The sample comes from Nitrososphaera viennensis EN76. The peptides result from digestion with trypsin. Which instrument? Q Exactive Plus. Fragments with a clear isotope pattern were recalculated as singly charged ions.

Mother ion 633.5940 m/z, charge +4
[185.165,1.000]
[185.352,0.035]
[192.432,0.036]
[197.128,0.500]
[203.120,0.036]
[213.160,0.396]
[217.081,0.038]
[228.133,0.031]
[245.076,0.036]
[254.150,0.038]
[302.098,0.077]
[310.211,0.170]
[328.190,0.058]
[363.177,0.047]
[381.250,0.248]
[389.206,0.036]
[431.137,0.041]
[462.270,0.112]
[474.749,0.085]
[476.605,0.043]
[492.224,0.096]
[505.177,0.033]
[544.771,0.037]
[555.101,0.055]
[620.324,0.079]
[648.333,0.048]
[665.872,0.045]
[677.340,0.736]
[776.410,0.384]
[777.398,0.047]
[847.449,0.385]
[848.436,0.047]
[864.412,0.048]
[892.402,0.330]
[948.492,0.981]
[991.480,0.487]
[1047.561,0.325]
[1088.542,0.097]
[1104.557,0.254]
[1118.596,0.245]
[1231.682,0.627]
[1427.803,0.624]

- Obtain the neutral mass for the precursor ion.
  The m/z less the proton mass (1.00728), all multiplied by 4, is 2530.347 Da.

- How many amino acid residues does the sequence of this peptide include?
  24 residues.

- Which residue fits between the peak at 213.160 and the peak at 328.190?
  The difference is 115.030, which corresponds to aspartate (D), residue mass 115.027.

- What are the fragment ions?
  {"363.177": "y3 +MGR", "492.224": "y4 +E", "620.324": "y5 +K", "677.340": "y6 +G", "776.410": "y7 +V", "847.449": "y8 +A", "948.492": "y9 +T", "474.749": "y9++", "1047.561": "y10 +V", "1118.596": "y11 +A", "1231.682": "y12 +L", "665.872": "y13++ +V", "1427.803": "y14 +P", "476.605": "y14+++", "213.160": "b2 +LV", "328.190": "b3 +D", "991.480": "b9", "1104.557": "b10 +I", "185.165": "a2", "197.128": "int. PV", "217.081": "int. DE-CO", "228.133": "int. AVG", "245.076": "int. DE", "302.098": "int. DEG", "310.211": "int. IPV", "381.250": "int. PVLA", "462.270": "int. KYGI"}

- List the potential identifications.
  LVDEGEKYGIPVLAVTAVGKEMGR
Probability correct: 99%
Competing matches: none in contention

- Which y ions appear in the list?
  y3, y4, y5, y6, y7, y8, y9, y10, y11, y12, y13 and y14.

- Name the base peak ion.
  The peak at m/z 185.165 comes from a2, that is, the first 2 residues (LV), charge 1+, minus CO.

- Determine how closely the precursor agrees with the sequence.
  That is an error of +0.2 ppm, since the calculated m/z is 633.5939.

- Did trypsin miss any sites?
  Yes, 2: after K7 and K20.